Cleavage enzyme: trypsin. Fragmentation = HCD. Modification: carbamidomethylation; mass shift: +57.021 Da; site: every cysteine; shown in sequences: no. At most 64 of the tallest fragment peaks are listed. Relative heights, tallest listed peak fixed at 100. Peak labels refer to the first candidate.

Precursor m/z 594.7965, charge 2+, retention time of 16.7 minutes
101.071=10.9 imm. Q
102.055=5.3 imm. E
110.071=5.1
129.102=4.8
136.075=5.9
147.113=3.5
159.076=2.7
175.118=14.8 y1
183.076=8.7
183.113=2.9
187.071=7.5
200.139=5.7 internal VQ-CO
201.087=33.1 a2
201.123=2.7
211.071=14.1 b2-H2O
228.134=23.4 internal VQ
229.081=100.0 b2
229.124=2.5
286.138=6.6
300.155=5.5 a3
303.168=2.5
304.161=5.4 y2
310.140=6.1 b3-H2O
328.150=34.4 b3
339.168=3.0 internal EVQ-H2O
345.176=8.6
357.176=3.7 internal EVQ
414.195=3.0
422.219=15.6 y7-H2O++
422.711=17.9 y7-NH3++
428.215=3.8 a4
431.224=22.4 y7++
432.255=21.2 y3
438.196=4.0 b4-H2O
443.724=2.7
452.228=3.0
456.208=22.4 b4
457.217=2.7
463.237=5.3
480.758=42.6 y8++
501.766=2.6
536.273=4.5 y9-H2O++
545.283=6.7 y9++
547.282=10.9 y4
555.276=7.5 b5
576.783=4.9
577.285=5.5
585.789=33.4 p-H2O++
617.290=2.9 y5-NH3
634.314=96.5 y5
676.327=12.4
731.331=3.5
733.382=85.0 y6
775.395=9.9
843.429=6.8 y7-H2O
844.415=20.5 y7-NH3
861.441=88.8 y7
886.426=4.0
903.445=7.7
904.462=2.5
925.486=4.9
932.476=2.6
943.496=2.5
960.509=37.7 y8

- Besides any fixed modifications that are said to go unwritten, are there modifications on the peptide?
  Affirmative: acetylation on the N-terminus.

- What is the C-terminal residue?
  Arginine (R)

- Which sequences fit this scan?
  * (ac)-GEVQVSDKER: 99%

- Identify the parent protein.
  Ribosome maturation protein SBDS (SBDS, Q9Y3A5), residues 91 to 100.